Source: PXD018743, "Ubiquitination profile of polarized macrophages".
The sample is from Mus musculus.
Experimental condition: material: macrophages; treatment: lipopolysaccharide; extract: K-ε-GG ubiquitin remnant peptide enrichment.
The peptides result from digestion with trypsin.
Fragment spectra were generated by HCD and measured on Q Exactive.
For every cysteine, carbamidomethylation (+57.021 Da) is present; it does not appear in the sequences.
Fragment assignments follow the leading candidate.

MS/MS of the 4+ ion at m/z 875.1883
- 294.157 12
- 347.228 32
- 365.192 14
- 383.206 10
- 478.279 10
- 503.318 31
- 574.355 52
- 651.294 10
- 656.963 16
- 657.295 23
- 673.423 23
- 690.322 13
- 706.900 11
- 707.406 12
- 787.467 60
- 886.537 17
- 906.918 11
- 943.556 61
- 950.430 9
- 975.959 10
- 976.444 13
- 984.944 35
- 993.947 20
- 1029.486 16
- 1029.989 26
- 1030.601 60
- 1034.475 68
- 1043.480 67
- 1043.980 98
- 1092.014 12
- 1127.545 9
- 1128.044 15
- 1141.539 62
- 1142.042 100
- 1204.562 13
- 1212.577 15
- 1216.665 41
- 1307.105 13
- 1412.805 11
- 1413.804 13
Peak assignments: 347.228 is y3, 503.318 is y5, 574.355 is y6, 673.423 is y7, 787.467 is y8, 886.537 is y9, 943.556 is y10, 1030.601 is y11, 1216.665 is y12, 1412.805 is y14, 706.900 is y14++, 294.157 is b3, 365.192 is b4, 478.279 is b5, 1204.562 is b11, 906.918 is b17++, 950.430 is b18++, 993.947 is b19++, 1043.480 is b20++, 1092.014 is b21++, 1141.539 is b22++, 984.944 is b19-H2O++, 1034.475 is b20-H2O++, 383.206 is internal PVW, 707.406 is y14++ iso1, 1043.980 is b20++ iso1, 1142.042 is b22++ iso1, 1413.804 is y14 iso1
Shortlist:
- GVHALSCHGWVLGEHGDSSVPVWSGVNVAGVSLK - 0.99
Monoisotopic mass: 3496.7310 Da | Precursor mass error: -2.0 ppm | Explained intensity: 84% | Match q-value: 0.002 | Source protein: L-lactate dehydrogenase A chain (Ldha, P06151) | Position in protein: 179-212 | Organism: Mus musculus | Neutral mass: 3496.724 Da | Peptide ends: one end was not made by the enzyme | Order not fixed by the main ion series: G1-H3, S6-V11, L12-D17, G30-V31, S32-K34